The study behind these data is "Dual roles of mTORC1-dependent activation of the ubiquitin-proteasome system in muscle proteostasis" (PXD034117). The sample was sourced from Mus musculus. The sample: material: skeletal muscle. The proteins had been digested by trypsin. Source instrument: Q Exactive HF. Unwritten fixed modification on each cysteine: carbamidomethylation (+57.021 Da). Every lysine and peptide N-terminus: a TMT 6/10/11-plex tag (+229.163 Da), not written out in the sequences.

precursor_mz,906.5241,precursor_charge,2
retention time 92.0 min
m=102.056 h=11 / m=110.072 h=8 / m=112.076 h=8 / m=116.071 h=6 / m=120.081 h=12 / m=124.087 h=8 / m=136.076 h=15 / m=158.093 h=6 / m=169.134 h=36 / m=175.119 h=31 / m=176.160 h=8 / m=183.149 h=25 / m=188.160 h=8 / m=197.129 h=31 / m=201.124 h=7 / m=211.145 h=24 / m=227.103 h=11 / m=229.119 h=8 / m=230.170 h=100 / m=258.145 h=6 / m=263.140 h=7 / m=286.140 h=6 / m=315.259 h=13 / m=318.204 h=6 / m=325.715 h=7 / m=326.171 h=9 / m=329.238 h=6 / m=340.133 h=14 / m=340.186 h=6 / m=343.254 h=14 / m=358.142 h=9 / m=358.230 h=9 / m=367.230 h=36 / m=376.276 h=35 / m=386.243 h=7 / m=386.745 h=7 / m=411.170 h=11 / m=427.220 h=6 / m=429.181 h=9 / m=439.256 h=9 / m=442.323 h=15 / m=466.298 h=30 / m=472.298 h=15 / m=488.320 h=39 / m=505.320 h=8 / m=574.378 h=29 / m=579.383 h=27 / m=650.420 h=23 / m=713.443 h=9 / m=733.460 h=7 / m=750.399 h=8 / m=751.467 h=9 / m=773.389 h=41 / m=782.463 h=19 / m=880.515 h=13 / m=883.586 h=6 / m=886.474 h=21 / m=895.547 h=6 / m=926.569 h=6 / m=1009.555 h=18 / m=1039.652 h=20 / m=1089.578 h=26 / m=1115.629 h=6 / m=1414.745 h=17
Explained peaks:
  102.056 imm. E
  158.093 y1-NH3
  175.119 y1
  230.170 intact tag
  286.140 internal GDL
  315.259 a1
  326.171 internal DLP
  343.254 b1
  439.256 internal DLPL
  472.298 b2
  488.320 y4
  773.389 b5
  886.474 b6
  926.569 y8
  1039.652 y9
Top hit: IEEGDLPLIDSLIR (good, 90%)
PTMs: only the fixed ones
Monoisotopic mass: 1811.0243 Da
Error: +5.1 ppm
Bond coverage: 6 of 13
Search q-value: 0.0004
Protein: Protein SAAL1 (Saal1, Q9D2C2)
Position in protein: 345-358
Taxon: Mus musculus